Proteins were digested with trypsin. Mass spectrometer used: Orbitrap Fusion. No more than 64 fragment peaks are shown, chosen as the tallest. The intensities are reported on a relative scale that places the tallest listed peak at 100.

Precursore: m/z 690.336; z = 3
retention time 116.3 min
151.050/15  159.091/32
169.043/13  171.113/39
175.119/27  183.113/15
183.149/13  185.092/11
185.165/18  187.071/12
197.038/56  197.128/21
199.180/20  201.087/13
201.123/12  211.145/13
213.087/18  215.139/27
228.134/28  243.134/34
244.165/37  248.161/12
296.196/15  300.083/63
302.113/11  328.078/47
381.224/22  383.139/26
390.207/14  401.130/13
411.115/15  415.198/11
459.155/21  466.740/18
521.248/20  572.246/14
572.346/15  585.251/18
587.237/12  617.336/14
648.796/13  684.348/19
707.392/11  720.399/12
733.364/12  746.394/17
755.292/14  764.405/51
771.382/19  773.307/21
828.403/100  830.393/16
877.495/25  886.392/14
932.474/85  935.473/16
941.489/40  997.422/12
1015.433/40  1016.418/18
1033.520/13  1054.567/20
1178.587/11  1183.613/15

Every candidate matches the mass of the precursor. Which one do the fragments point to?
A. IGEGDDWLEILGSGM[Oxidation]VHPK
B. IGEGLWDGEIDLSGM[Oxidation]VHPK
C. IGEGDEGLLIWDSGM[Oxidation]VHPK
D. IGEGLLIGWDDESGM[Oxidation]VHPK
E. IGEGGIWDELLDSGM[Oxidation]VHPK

Option A.

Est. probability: 0.99
Annotation: immonium W 159.09; b2 171.11; y2 244.17; y3 381.22; int(DWL) 415.20; b6 587.24; y6 684.35; b7-H2O 755.29; y8-CH4SO 764.41; y7 771.38; b7 773.31; y8 828.40; b8 886.39; y9 941.49; b9-H2O 997.42; b9 1015.43; y10 1054.57; y11 1183.61